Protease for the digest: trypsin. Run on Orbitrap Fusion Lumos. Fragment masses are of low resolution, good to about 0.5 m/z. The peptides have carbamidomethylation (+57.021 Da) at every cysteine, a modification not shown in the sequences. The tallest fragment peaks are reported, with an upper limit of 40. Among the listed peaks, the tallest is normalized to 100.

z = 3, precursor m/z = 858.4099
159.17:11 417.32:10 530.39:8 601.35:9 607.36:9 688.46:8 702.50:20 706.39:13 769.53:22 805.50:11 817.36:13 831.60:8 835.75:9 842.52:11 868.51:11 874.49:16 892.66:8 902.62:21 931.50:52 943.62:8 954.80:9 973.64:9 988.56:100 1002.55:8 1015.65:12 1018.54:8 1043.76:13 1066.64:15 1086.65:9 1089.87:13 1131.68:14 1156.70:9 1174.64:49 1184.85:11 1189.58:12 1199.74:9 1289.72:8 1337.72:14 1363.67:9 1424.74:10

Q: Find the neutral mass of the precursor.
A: The neutral mass is 2572.208 Da, from (m/z − 1.00728) × 3.

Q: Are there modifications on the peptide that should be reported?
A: No, there is none to report.

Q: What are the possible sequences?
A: VYTDAGVVGTGESYWGGGDTAIIER 0.99

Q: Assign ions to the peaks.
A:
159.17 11 W immonium
417.32 10 y3+
530.39 8 y4+
601.35 9 y5+
607.36 9 b6+
688.46 8 b7-H2O+
702.50 20 y6+
706.39 13 b7+
769.53 22 none
805.50 11 b8+
817.36 13 y7+
831.60 8 none
835.75 9 none
842.52 11 none
868.51 11 none
874.49 16 y8+
892.66 8 none
902.62 21 none
931.50 52 y9+
943.62 8 none
954.80 9 none
973.64 9 none
988.56 100 y10+
1002.55 8 b11-H2O+
1015.65 12 none
1018.54 8 none
1043.76 13 none
1066.64 15 none
1086.65 9 none
1089.87 13 none
1131.68 14 none
1156.70 9 none
1174.64 49 y11+
1184.85 11 none
1189.58 12 none
1199.74 9 none
1289.72 8 none
1337.72 14 y12+
1363.67 9 none
1424.74 10 y13+

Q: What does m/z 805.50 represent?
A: The ion at m/z 805.50 is b8+, corresponding to the first 8 residues (VYTDAGVV), charge 1+.

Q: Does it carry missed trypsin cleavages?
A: Count: 0.

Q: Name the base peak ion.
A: Ion y10+ is the peak at m/z 988.56: the last 10 residues (GGGDTAIIER), charge 1+.